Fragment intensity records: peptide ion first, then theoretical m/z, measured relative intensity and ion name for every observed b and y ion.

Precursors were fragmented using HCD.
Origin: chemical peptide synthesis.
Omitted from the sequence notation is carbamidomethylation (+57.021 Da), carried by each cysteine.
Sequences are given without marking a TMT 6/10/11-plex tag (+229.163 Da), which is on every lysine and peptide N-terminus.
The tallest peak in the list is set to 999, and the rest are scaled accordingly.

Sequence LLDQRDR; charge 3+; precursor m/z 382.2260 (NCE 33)
175.1190 140 y1
223.6271 10 y3^2
287.6564 999 y4^2
290.1459 60 y2
343.2543 140 b1
401.7119 20 y6^2
456.3383 90 b2
485.7796 30 b6^2
571.3653 430 b3

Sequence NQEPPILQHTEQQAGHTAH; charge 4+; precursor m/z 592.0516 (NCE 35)
156.0768 320 y1
227.1139 90 y2
233.1139 20 y4^2
328.1616 100 y3
344.2131 160 b1
406.1866 20 y11^3
425.2017 10 y8^2
465.2205 40 y4
472.2717 599 b2
489.7230 20 y9^2
522.2419 130 y5
540.2469 20 y10^2
588.9641 50 y16^3
593.2791 100 y6
601.3143 999 b3
608.7763 100 y11^2
694.3802 40 b10^2
698.3671 100 b4
721.3376 60 y7
729.3477 80 y13^2
737.3766 20 b18^3
758.9015 30 b11^2
785.8896 50 y14^2
822.9308 50 b12^2
834.4161 180 y15^2
849.3962 40 y8
882.9424 110 y16^2
908.5039 70 b6
978.4388 60 y9
1021.5880 40 b7
1079.4865 90 y10
1149.6465 20 b8
1216.5454 80 y11
1344.6040 20 y12

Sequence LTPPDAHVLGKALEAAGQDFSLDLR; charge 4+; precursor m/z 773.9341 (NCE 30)
175.1190 180 y1
288.2030 999 y2
343.2543 230 b1
403.2299 50 y3
444.3019 579 b2
481.2689 569 b7^2
516.3140 30 y4
529.9922 70 b11^3
530.8030 150 b8^2
541.3547 10 b3
553.6713 70 b12^3
587.3451 40 b9^2
591.3660 30 b13^3
603.3461 80 y5
615.8558 20 b10^2
634.3802 60 b14^3
658.0593 40 b15^3
700.7454 10 b17^3
750.4145 230 y6
753.4344 739 b5
781.7739 20 b19^3

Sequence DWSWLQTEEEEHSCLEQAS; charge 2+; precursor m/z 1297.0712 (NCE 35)
305.1456 60 y3
345.1971 949 b1
531.2765 480 b2
618.3085 739 b3
804.3878 899 b4
900.4073 769 b12^2
917.4719 999 b5
931.3938 230 y8
943.9233 769 b13^2
1023.9387 619 b14^2
1045.5304 899 b6
1080.4807 370 b15^2
1145.0020 939 b16^2
1146.5781 270 b7
1209.0312 450 b17^2
1244.5498 190 b18^2
1275.6207 370 b8
1404.6633 360 b9
1533.7059 320 b10
1548.6118 60 y13
1662.7485 529 b11
1799.8074 80 b12

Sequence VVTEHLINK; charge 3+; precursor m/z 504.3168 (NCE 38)
329.2386 90 b1
376.2757 180 y1
398.2318 999 b5^2
427.2765 30 y5^2
428.3070 100 b2
454.7738 100 b6^2
490.3187 569 y2
529.3547 120 b3
603.4027 460 y3
658.3973 679 b4
716.4868 130 y4
795.4562 80 b5

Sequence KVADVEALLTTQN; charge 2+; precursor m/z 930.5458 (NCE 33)
261.1194 100 y2
362.1670 70 y3
463.2147 40 y4
550.8394 180 b6^2
576.2988 20 y5
586.3580 719 b7^2
587.4281 40 b1
642.9000 999 b8^2
686.4965 20 b2
699.4421 420 b9^2
749.9659 120 b10^2
757.5336 20 b3
800.4897 10 b11^2
864.5190 20 b12^2
872.5605 90 b4
971.6290 30 b5
1100.6716 70 b6
1171.7087 100 b7
1284.7927 140 b8
1397.8768 90 b9
1498.9246 20 b10

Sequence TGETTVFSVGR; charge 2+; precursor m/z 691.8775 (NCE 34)
175.1190 999 y1
232.1404 240 y2
331.2179 839 b1
388.2393 190 b2
418.2408 240 y4
517.2819 519 b3
565.3093 200 y5
618.3297 180 b4
664.3777 120 y6
719.3773 460 b5
765.4254 120 y7
818.4457 559 b6
866.4730 330 y8
965.5141 270 b7
995.5156 70 y9
1052.5371 639 y10
1151.6146 70 b9
1208.6360 190 b10